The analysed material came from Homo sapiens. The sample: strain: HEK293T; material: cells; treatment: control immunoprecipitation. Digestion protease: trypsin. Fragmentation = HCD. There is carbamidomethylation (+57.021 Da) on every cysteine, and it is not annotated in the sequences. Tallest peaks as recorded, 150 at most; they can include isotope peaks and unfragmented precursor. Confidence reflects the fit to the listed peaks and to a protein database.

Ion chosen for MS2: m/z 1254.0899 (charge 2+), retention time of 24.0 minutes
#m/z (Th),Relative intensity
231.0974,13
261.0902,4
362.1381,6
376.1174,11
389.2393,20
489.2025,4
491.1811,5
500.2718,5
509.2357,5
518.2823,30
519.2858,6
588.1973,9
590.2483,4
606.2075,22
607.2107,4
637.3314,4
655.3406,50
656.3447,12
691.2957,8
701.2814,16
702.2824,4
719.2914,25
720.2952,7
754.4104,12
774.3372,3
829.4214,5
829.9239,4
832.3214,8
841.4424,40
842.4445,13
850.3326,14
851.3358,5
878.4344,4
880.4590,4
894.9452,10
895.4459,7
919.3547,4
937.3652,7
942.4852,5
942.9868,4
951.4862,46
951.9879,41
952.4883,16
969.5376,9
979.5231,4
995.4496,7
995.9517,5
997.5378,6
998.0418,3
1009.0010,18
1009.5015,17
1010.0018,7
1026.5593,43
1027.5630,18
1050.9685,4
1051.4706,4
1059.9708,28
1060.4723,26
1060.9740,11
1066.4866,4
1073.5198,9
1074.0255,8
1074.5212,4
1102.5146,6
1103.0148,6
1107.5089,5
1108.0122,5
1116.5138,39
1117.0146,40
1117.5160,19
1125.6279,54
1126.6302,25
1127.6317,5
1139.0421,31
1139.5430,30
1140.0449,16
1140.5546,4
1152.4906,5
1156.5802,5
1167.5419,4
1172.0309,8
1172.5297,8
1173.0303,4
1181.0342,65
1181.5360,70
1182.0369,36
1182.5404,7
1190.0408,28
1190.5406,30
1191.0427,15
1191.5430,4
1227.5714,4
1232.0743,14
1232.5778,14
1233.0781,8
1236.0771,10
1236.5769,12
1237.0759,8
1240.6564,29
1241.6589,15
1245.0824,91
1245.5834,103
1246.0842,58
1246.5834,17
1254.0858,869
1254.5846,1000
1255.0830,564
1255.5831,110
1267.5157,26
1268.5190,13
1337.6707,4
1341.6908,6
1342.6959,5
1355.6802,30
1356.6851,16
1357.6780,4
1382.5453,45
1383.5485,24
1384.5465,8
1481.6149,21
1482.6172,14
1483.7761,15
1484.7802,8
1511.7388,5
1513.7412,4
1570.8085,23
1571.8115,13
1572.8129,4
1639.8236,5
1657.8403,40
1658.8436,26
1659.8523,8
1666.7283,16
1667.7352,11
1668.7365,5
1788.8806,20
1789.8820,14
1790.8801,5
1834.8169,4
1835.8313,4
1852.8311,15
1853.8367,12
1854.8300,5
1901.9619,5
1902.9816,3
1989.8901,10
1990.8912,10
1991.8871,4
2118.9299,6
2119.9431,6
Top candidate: TEMEDLMSSKDDVGKSVHELEK
Reliability: 0.99
PTMs: none
Precursor error: +3.4 ppm
Source protein: Myosin-9 (MYH9, P35579)
Protein positions: 1504-1525
Organism: Homo sapiens
Neutral mass: 2506.165 Da
Assignments:
1254.5846 parent++ M+1
1254.0858 parent++
1255.0830 parent++ M+2
1255.5831 parent++ M+3
1245.5834 parent-H2O++ M+1
1245.0824 parent-H2O++
1181.5360 b21++ M+1
1181.0342 b21++
1246.0842 parent-H2O++ M+2
1125.6279 y10
655.3406 y5
951.4862 y17++
1382.5453 b12
1026.5593 y9
951.9879 y17++ M+1
841.4424 y7
1657.8403 y15
1117.0146 b20++ M+1
1116.5138 b20++
1182.0369 b21++ M+2
1139.0421 y20++
1139.5430 y20++ M+1
1355.6802 y12
518.2823 y4
1240.6564 y11
1059.9708 b19++
1060.4723 b19++ M+1
1267.5157 b11
1658.8436 y15 M+1
719.2914 b6
1126.6302 y10 M+1
1383.5485 b12 M+1
1570.8085 y14
606.2075 b5
1481.6149 b13
389.2393 y3
1788.8806 y16
1117.5160 b20++ M+2
1009.0010 y18++
1027.5630 y9 M+1
1246.5834 parent-H2O++ M+3
1009.5015 y18++ M+1
1666.7283 b15
701.2814 b6-H2O
1356.6851 y12 M+1
952.4883 y17++ M+2
1140.0449 y20++ M+2
1852.8311 b17
1483.7761 y13
1241.6589 y11 M+1
1789.8820 y16 M+1
850.3326 b7
1482.6172 b13 M+1
1268.5190 b11 M+1
1571.8115 y14 M+1
842.4445 y7 M+1
231.0974 b2
656.3447 y5 M+1
754.4104 y6
1853.8367 b17 M+1
376.1174 MED internal
1667.7352 b15 M+1
1060.9740 b19++ M+2
1989.8901 b18
894.9452 y16++
1990.8912 b18 M+1
1073.5198 y19++
969.5376 y8
588.1973 b5-H2O
1172.5297 b21-H2O++ M+1
832.3214 b7-H2O
1484.7802 y13 M+1
1384.5465 b12 M+2
1172.0309 b21-H2O++
691.2957 a6
1074.0255 y19++ M+1
1659.8523 y15 M+2
895.4459 y16++ M+1
1182.5404 b21++ M+3
995.4496 b18++
1010.0018 y18++ M+2
720.2952 b6 M+1
937.3652 b8
2118.9299 b19
362.1381 b3
519.2858 y4 M+1
2119.9431 b19 M+1
1108.0122 b20-H2O++ M+1
1127.6317 y10 M+2
491.1811 b4
500.2718 y4-H2O
995.9517 b18++ M+1
1790.8801 y16 M+2
1854.8300 b17 M+2
829.4214 y15++
942.4852 y17-H2O++
1901.9619 y17
851.3358 b7 M+1
509.2357 HELE internal
1152.4906 b10
1107.5089 b20-H2O++
1668.7365 b15 M+2
1639.8236 y15-H2O
702.2824 b6-H2O M+1
1572.8129 y14 M+2
1834.8169 b17-H2O
1173.0303 b21-H2O++ M+2
261.0902 EM internal
829.9239 y15++ M+1
1050.9685 b19-H2O++
1051.4706 b19-H2O++ M+1
1991.8871 b18 M+2
1337.6707 y12-H2O
637.3314 y5-H2O
489.2025 MEDL internal
607.2107 b5 M+1
1074.5212 y19++ M+2
942.9868 y17-H2O++ M+1
1835.8313 b17-H2O M+1
919.3547 b8-H2O
1140.5546 y20++ M+3
1357.6780 y12 M+2